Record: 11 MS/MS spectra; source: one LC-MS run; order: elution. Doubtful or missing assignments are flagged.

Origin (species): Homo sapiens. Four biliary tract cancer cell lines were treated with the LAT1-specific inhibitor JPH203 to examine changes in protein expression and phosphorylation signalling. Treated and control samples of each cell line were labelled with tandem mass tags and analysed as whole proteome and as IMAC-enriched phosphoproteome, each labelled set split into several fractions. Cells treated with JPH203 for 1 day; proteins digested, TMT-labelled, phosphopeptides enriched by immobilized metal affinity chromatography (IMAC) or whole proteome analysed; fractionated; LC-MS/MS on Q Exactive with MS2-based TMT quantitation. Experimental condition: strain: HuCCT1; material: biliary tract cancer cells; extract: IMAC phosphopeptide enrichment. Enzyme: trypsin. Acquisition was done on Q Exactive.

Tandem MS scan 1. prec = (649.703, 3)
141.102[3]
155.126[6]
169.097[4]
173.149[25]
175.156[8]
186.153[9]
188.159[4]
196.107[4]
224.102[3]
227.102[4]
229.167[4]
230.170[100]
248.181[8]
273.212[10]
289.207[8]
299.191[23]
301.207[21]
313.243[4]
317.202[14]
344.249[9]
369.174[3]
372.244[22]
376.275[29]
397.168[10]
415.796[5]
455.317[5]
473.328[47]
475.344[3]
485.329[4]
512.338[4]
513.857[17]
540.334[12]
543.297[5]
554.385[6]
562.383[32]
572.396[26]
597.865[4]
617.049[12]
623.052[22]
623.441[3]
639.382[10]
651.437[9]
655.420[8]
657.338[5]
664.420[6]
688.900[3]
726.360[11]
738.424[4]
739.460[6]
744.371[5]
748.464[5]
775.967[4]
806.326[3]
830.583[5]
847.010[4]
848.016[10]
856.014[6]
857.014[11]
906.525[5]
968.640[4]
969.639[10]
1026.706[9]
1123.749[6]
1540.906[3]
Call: [TMT6plex]-SPENS[Phospho]PPVK[TMT6plex]PK[TMT6plex], very high, 99%
Calculated mass: 1946.0847 Da
Protein match: Protein Shroom3 (SHROOM3, Q8TF72)
Observed mass: 1946.087 Da
Fragment annotation:
- y1, 376.275
- y2, 473.328
- y3, 830.583
- y3(2+), 415.796
- y5, 1026.706
- y5(2+), 513.857
- y6, 1123.749
- y6(2+), 562.383
- b1, 317.202
- b3, 543.297
- b4, 657.338
- y2-H2O, 455.317
- b5-H3PO4, 726.360
- b5-H2O, 806.326
- b9-H3PO4(2+), 688.900
- a1, 289.207
- internal PVK[TMT6plex], 554.385
- internal PPVK[TMT6plex], 651.437
- tag ion, 230.170

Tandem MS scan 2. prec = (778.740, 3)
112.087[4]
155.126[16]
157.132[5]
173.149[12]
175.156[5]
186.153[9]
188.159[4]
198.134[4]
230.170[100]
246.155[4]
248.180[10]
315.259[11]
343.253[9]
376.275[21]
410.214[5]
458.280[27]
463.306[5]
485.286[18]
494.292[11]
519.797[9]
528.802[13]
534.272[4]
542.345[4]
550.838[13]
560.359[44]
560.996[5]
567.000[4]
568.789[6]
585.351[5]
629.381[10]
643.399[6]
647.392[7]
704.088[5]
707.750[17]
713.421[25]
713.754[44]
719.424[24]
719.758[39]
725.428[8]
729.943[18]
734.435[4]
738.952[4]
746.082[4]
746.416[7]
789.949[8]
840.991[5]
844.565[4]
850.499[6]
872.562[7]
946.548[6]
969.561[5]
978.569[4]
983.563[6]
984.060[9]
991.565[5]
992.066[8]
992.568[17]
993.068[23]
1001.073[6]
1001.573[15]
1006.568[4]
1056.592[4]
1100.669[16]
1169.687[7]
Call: [TMT6plex]-IDGK[TMT6plex]LDS[Phospho]PSRS[Phospho]PSK[TMT6plex], low, 50%; else [TMT6plex]-IDGK[TMT6plex]LDS[Phospho]PS[Phospho]RSPSK[TMT6plex], low, 50%
Protein match: Phospholipid transfer protein C2CD2L (C2CD2L, O14523)
Observed mass: 2333.198 Da
Fragment annotation (first sequence):
- y1, 376.275
- y2, 463.306
- y3, 560.359
- y7(2+), 534.272
- b1, 343.253
- b2, 458.280
- b4, 872.562
- b6, 1100.669
- b6(2+), 550.838
- y3-H2O, 542.345
- y4-H3PO4, 629.381
- y7-H3PO4, 969.561
- y7-H3PO4(2+), 485.286
- y8-H3PO4(2+), 568.789
- b7-H3PO4, 1169.687
- b7-H3PO4(2+), 585.351
- a1, 315.259
- a4, 844.565
- precursor-H3PO4(3+), 746.082
- internal DGK[TMT6plex]L, 643.399
- immonium R-NH3, 112.087
- tag ion, 230.170
- precursor-H3PO4(3+) 13C, 746.416

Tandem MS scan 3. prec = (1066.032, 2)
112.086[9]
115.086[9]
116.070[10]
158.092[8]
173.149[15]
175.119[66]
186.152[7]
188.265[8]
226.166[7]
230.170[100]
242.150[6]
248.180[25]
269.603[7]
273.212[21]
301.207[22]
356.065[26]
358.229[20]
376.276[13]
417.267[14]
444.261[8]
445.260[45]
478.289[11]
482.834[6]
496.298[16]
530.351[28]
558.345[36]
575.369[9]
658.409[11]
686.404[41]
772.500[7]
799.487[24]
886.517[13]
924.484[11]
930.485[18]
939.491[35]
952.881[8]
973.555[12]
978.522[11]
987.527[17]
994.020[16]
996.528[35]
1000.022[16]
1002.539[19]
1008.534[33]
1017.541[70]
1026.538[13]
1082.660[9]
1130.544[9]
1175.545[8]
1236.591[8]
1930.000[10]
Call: [TMT6plex]-AGSLQLSSMSAGNSS[Phospho]LRR, low, 45%; else [TMT6plex]-AGSLQLSSMSAGNS[Phospho]SLRR, very low, 35%; else [TMT6plex]-AGSLQLSSMS[Phospho]AGNSSLRR, very low, 15%; else [TMT6plex]-AGSLQLSS[Phospho]MSAGNSSLRR, very low, 5%
Protein match: Cordon-bleu protein-like 1 (COBLL1, Q53SF7)
Observed mass: 2130.049 Da
Fragment annotation (first sequence):
- y1, 175.119
- b1, 301.207
- b2, 358.229
- b3, 445.260
- b4, 558.345
- b5, 686.404
- b6, 799.487
- b7, 886.517
- b8, 973.555
- y1-NH3, 158.092
- a1, 273.212
- a3, 417.267
- a4, 530.351
- a5, 658.409
- immonium R-NH3, 112.086
- tag ion, 230.170

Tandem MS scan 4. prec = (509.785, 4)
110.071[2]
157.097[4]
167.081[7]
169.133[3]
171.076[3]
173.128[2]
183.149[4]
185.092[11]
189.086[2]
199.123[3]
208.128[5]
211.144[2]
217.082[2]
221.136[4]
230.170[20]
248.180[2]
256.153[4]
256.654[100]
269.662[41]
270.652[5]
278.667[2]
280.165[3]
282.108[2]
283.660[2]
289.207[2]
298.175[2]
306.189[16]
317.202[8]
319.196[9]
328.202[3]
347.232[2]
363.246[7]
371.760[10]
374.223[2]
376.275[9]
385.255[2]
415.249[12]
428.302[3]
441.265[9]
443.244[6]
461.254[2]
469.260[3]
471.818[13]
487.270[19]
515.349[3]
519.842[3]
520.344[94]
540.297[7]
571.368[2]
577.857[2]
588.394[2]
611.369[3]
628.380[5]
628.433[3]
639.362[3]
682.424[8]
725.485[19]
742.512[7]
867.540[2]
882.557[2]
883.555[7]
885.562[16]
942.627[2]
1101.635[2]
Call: [TMT6plex]-STS[Phospho]PVTDPSIPIRK[TMT6plex], moderate, 80%; else [TMT6plex]-ST[Phospho]SPVTDPSIPIRK[TMT6plex], very low, 15%
Protein match: ETS-related transcription factor Elf-4 (ELF4, Q99607)
Observed mass: 2035.111 Da
Fragment annotation (first sequence):
- y1, 376.275
- y4, 742.512
- y4(2+), 371.760
- y5(2+), 428.302
- y6, 942.627
- y6(2+), 471.818
- y7(2+), 520.344
- y7(3+), 347.232
- y8(2+), 577.857
- y9(2+), 628.380
- y12(3+), 540.297
- b1, 317.202
- y2-NH3, 515.349
- y3-NH3, 628.433
- y4-NH3, 725.485
- y4-NH3(2+), 363.246
- b3-H3PO4, 487.270
- a1, 289.207
- internal PVT-H2O, 280.165
- internal PVT, 298.175
- tag ion, 230.170

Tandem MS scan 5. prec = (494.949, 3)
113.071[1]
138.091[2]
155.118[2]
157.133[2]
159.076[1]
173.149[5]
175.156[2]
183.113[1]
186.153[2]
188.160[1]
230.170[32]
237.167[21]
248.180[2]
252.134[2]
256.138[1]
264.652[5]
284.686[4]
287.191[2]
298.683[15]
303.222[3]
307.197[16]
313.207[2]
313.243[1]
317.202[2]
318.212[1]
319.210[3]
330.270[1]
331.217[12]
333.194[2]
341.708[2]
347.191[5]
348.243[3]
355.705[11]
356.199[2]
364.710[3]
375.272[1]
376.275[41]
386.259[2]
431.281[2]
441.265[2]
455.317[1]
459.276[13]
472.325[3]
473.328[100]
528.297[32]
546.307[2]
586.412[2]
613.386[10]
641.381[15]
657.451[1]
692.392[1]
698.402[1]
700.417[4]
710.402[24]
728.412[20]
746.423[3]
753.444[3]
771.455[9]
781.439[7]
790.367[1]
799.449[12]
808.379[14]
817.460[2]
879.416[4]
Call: [TMT6plex]-TQS[Phospho]LSALPK[TMT6plex], high, 95%
Calculated mass: 1481.8260 Da
Protein match: Protein capicua homolog (CIC, Q96RK0)
Observed mass: 1481.825 Da
Fragment annotation:
- y1, 376.275
- y2, 473.328
- y2(2+), 237.167
- y3, 586.412
- y4, 657.451
- b1, 331.217
- b2, 459.276
- y2-H2O, 455.317
- b2-H2O, 441.265
- b3-H3PO4, 528.297
- b4-H3PO4, 641.381
- b5-H3PO4, 728.412
- b5-H2O, 808.379
- b6-H3PO4, 799.449
- b6-H2O, 879.416
- a1, 303.222
- a2, 431.281
- internal SA, 159.076
- tag ion, 230.170

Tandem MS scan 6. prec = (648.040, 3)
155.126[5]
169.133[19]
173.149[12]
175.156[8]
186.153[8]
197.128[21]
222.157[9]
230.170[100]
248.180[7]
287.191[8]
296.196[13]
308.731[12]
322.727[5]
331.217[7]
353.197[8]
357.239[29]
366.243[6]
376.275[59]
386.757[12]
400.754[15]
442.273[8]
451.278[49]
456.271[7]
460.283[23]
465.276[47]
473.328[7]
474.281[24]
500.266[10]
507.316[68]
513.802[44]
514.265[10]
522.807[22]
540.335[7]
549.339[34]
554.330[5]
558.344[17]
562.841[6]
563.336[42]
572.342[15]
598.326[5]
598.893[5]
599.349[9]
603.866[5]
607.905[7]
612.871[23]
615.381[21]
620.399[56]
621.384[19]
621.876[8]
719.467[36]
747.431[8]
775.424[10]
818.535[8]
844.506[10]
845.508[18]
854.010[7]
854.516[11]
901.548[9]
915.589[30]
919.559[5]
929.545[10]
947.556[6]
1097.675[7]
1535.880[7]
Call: [TMT6plex]-GK[TMT6plex]SS[Phospho]EPVVIMK[TMT6plex], low, 50%; else [TMT6plex]-GK[TMT6plex]S[Phospho]SEPVVIMK[TMT6plex], low, 45%
Protein match: Proliferation marker protein Ki-67 (MKI67, P46013)
Observed mass: 1941.098 Da
Fragment annotation (first sequence):
- y1, 376.275
- y2, 507.316
- y3, 620.399
- y4, 719.467
- y5, 818.535
- y6, 915.589
- b1, 287.191
- b2(2+), 322.727
- b3(2+), 366.243
- b5(2+), 514.265
- b3-H2O(2+), 357.239
- b4-H3PO4(2+), 400.754
- b5-H3PO4, 929.545
- b5-H3PO4(2+), 465.276
- b6-H3PO4(2+), 513.802
- b7-H3PO4(2+), 563.336
- b8-H3PO4(2+), 612.871
- precursor-H3PO4(3+), 615.381
- internal PV-CO, 169.133
- internal PV, 197.128
- internal PVV, 296.196
- tag ion, 230.170

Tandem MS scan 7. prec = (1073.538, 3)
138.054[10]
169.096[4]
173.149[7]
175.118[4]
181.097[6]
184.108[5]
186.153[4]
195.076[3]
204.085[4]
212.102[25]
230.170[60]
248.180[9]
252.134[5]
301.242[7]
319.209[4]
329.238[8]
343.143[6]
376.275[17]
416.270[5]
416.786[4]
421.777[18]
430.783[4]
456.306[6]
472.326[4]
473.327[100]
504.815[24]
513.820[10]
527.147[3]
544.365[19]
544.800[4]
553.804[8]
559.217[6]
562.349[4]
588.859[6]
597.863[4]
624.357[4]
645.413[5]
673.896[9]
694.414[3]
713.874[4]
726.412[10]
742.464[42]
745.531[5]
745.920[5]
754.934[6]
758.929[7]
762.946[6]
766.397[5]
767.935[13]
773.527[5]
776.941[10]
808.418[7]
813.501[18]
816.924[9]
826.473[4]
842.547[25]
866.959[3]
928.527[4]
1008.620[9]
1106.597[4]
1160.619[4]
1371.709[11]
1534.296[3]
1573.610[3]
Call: [TMT6plex]-VSK[TMT6plex]S[Phospho]PSPASTS[Phospho]TVPNMTDAPTAPK[TMT6plex], very low, 30%; else [TMT6plex]-VSK[TMT6plex]S[Phospho]PSPAS[Phospho]TSTVPNMTDAPTAPK[TMT6plex], very low, 25%; else [TMT6plex]-VSK[TMT6plex]S[Phospho]PSPASTST[Phospho]VPNMTDAPTAPK[TMT6plex], very low, 20%; else [TMT6plex]-VSK[TMT6plex]S[Phospho]PSPAST[Phospho]STVPNMTDAPTAPK[TMT6plex], very low, 15%
Protein match: Little elongation complex subunit 2 (ICE2, Q659A1)
Observed mass: 3217.592 Da
Fragment annotation (first sequence):
- y1, 376.275
- y2, 473.327
- y3, 544.365
- y4, 645.413
- y5, 742.464
- y6, 813.501
- y7, 928.527
- y9, 1160.619
- y11, 1371.709
- b1, 329.238
- b2, 416.270
- b3, 773.527
- b4-H3PO4, 842.547
- b4-H3PO4(2+), 421.777
- b6-H2O, 1106.597
- b6-H3PO4(2+), 513.820
- b6-H2O(2+), 553.804
- b7-H3PO4(2+), 562.349
- b8-H3PO4(2+), 597.863
- a1, 301.242
- a3, 745.531
- internal PA, 169.096
- internal PN-CO, 184.108
- internal PN, 212.102
- internal PNM, 343.143
- internal PNMTD, 559.217
- tag ion, 230.170

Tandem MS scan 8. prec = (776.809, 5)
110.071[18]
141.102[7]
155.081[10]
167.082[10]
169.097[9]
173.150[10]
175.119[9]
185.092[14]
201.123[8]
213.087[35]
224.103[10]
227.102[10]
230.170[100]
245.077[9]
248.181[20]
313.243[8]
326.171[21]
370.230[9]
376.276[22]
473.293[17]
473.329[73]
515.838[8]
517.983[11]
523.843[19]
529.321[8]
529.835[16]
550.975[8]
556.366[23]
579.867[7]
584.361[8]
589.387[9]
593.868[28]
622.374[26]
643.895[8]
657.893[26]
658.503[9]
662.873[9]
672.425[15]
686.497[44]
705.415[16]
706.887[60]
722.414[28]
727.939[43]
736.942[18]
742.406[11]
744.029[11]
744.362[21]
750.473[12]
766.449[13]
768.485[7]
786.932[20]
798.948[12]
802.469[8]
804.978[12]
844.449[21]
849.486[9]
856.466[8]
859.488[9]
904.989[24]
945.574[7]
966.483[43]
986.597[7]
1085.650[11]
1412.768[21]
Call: [TMT6plex]-K[TMT6plex]EQTLQGAEEDEDLEGPPSYK[TMT6plex]PPT[Phospho]PK[TMT6plex], high, 95%
Calculated mass: 3879.0002 Da
Protein match: Nectin-2 (NECTIN2, Q92692)
Observed mass: 3879.009 Da
Fragment annotation:
- y1, 376.276
- y2, 473.329
- b4, 945.574
- b4(2+), 473.293
- b5(2+), 529.835
- b6(2+), 593.868
- b7(2+), 622.374
- b8(2+), 657.893
- b9(2+), 722.414
- b10(2+), 786.932
- b11(2+), 844.449
- b13(2+), 966.483
- y3-H3PO4, 556.366
- y5-H3PO4, 750.473
- y9-H3PO4(2+), 727.939
- y11-H3PO4(2+), 804.978
- internal PSYK[TMT6plex], 705.415
- internal PPSYK[TMT6plex], 802.469
- tag ion, 230.170

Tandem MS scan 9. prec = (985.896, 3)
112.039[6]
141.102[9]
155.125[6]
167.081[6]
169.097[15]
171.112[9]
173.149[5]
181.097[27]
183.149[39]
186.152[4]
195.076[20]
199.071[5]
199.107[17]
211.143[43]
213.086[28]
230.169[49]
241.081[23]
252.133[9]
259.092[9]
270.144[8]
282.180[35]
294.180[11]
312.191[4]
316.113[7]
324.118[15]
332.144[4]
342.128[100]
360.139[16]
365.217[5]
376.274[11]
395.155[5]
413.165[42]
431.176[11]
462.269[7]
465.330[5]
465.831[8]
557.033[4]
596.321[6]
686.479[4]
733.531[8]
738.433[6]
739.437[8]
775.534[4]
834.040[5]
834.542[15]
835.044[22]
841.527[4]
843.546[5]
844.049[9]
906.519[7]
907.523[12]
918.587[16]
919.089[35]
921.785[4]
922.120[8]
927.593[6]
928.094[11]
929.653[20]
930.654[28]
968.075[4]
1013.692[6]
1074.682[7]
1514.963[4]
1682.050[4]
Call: [Acetyl]-SETAPLAPTIPAPAEK[TMT6plex]T[Phospho]PVK[TMT6plex]K[TMT6plex], high, 90%
Calculated mass: 2954.6702 Da
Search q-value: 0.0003
Protein match: Histone H1.3 (H1-3, P16402)
Observed mass: 2954.666 Da
Fragment annotation:
- y1, 376.274
- y2, 733.531
- y4, 929.653
- y4(2+), 465.330
- b2, 259.092
- b3, 360.139
- b4, 431.176
- y9-H3PO4(2+), 834.040
- b2-H2O, 241.081
- b3-H2O, 342.128
- b4-H2O, 413.165
- a3, 332.144
- internal TAP-H2O, 252.133
- internal TAP, 270.144
- internal APL, 282.180
- internal PTI-H2O, 294.180
- internal PTI, 312.191
- tag ion, 230.169

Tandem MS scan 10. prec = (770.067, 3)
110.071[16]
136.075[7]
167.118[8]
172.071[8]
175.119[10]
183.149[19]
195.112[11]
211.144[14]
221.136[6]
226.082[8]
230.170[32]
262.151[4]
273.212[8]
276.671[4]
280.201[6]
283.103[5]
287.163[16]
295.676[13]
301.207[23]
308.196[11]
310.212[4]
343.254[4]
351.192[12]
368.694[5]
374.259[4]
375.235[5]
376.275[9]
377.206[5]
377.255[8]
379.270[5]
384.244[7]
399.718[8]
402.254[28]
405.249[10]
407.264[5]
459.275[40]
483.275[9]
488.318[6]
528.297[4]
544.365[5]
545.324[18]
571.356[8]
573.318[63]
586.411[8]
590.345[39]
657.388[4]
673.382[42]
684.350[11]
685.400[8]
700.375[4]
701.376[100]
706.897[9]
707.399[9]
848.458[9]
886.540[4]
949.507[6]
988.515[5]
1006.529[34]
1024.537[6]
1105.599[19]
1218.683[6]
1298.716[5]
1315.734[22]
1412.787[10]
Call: [TMT6plex]-ATGNQPPPLVGTYNT[Phospho]LLSR, very high, 99%
Calculated mass: 2307.1827 Da
Protein match: Discoidin, CUB and LCCL domain-containing protein 2 (DCBLD2, Q96PD2)
Observed mass: 2307.179 Da
Fragment annotation:
- y1, 175.119
- y2, 262.151
- y3, 375.235
- y4, 488.318
- b1, 301.207
- b2, 402.254
- b3, 459.275
- b4, 573.318
- b5, 701.376
- y5-H3PO4, 571.356
- y6-H3PO4, 685.400
- y7-H3PO4, 848.458
- y8-H3PO4, 949.507
- y9-H3PO4, 1006.529
- y11-H3PO4, 1218.683
- y12-H3PO4, 1315.734
- y13-H3PO4, 1412.787
- y13-H3PO4(2+), 706.897
- b2-H2O, 384.244
- b5-NH3, 684.350
- a1, 273.212
- a2, 374.259
- a4, 545.324
- a5, 673.382
- internal PP-CO, 167.118
- internal GN, 172.071
- internal PL-CO, 183.149
- internal PP, 195.112
- internal PL, 211.144
- internal PPL, 308.196
- internal PLV, 310.212
- internal PPPL, 405.249
- internal PPLV, 407.264
- immonium Y, 136.075
- tag ion, 230.170
- y13-H3PO4(2+) 13C, 707.399

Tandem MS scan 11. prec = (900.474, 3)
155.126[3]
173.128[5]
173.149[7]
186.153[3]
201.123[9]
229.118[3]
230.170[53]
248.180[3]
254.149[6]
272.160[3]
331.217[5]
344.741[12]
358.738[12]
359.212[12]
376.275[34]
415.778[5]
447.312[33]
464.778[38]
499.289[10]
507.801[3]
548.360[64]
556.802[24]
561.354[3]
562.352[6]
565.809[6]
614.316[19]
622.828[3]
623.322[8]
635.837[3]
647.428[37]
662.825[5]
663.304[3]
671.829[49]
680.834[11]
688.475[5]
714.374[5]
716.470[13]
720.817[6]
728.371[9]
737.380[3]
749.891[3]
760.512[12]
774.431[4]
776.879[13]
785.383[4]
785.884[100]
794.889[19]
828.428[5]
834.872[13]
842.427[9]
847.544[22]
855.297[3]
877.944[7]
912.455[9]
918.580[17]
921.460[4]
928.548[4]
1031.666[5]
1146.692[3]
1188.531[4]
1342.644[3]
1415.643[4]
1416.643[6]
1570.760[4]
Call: [TMT6plex]-EK[TMT6plex]PDS[Phospho]DDDLDIASLVTAK[TMT6plex], very high, 99%
Calculated mass: 2698.3923 Da
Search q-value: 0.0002
Protein match: Leucine zipper protein 1 (LUZP1, Q86V48)
Observed mass: 2698.400 Da
Fragment annotation:
- y1, 376.275
- y2, 447.312
- y3, 548.360
- y4, 647.428
- y5, 760.512
- y6, 847.544
- y7, 918.580
- y8, 1031.666
- y9, 1146.692
- b1, 359.212
- b2, 716.470
- b2(2+), 358.738
- b4, 928.548
- b4(2+), 464.778
- b7(2+), 663.304
- b8(2+), 720.817
- b10(2+), 834.872
- b5-H3PO4(2+), 499.289
- b6-H3PO4(2+), 556.802
- b7-H3PO4(2+), 614.316
- b8-H3PO4, 1342.644
- b8-H3PO4(2+), 671.829
- b9-H3PO4(2+), 728.371
- b10-H3PO4, 1570.760
- b10-H3PO4(2+), 785.884
- b11-H3PO4(2+), 842.427
- b12-H3PO4(2+), 877.944
- b13-H3PO4(2+), 921.460
- a1, 331.217
- a2, 688.475
- internal SL-CO, 173.128
- internal SL, 201.123
- internal DL, 229.118
- internal IAS-H2O, 254.149
- internal IAS, 272.160
- tag ion, 230.170